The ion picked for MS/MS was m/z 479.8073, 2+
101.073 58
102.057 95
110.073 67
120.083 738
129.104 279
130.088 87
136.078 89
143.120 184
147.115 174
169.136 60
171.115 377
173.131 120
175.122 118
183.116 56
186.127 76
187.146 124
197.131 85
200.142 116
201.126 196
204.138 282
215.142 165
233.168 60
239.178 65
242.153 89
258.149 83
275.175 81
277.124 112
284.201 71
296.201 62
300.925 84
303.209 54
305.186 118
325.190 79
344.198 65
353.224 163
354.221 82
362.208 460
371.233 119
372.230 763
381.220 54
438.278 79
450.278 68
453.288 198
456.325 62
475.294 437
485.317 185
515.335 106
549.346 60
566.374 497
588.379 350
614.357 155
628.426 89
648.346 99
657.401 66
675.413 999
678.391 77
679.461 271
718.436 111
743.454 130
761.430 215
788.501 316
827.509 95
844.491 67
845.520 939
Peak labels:
129.104 y1-H2O
130.088 y1-NH3
143.120 a2
147.115 y1
171.115 b2
173.131 internal LS-CO
183.116 internal LS-H2O
186.127 y2-H2O
201.126 internal LS
204.138 y2
258.149 internal GLS
284.201 b3
305.186 y3
344.198 y4-H2O
353.224 b4-H2O
362.208 y4
371.233 b4
475.294 y5
588.379 y6
657.401 y7-H2O
675.413 y7
788.501 y8
827.509 y9-H2O
845.520 y9
Suggested sequence: LGLSLLGTGK (0.65); else LGISLLGTGK (0.35)
Precursor neutral mass: 957.600 Da
Probable co-eluting peptide: KPVGAILFEIPAGK, 3+, precursor 480.63. Ions: y3 275.175, y4 372.230, b5 453.288, y5 485.317, b6 566.374, y6 614.357, b7 679.461, y7 761.430

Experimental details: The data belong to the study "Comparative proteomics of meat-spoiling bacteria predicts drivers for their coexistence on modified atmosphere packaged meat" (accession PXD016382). Experimental condition: material: bacterial cells; medium: meat simulation medium; time: exponential growth phase. For digestion, trypsin was used. Instrument and fragmentation method: Q Exactive HF-X, HCD.